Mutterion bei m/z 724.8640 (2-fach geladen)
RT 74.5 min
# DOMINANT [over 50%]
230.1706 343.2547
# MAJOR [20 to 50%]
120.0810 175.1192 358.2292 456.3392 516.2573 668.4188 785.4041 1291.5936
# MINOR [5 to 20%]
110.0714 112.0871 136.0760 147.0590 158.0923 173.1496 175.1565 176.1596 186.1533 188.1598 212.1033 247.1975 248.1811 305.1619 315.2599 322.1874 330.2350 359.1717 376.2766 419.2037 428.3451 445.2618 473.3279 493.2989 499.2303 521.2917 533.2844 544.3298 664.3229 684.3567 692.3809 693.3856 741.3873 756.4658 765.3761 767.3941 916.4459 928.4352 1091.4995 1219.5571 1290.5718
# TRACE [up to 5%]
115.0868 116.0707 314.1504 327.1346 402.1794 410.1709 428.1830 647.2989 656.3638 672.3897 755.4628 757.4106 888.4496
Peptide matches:
* (+229.16)-QYYTMPNFR (99%)
Matched intensity: 55%
Organism: Homo sapiens
Stretches of unproven order: P6-N7
Fragment assignments:
175.1192  y1
322.1874  y2
533.2844  y4
664.3229  y5
765.3761  y6
928.4352  y7
1091.4995  y8
358.2292  b1
521.2917  b2
684.3567  b3
785.4041  b4
916.4459  b5
158.0923  y1-NH3
305.1619  y2-NH3
419.2037  y3-NH3
516.2573  y4-NH3
647.2989  y5-NH3
767.3941  b4-H2O
330.2350  a1
493.2989  a2
656.3638  a3
757.4106  a4
888.4496  a5
359.1717  PNF internal
410.1709  YYT-H2O internal
428.1830  YYT internal
112.0871  immonium R-NH3
120.0810  immonium F
136.0760  immonium Y
230.1706  whole tag

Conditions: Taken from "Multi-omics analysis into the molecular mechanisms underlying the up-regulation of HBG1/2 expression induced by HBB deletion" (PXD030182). The sample originates from Homo sapiens. Experimental condition: strain: HUDEP2; material: cells; mixed conditions: wild type and HBB knockout. Digestion protease: trypsin. Acquisition: HCD on LTQ Orbitrap.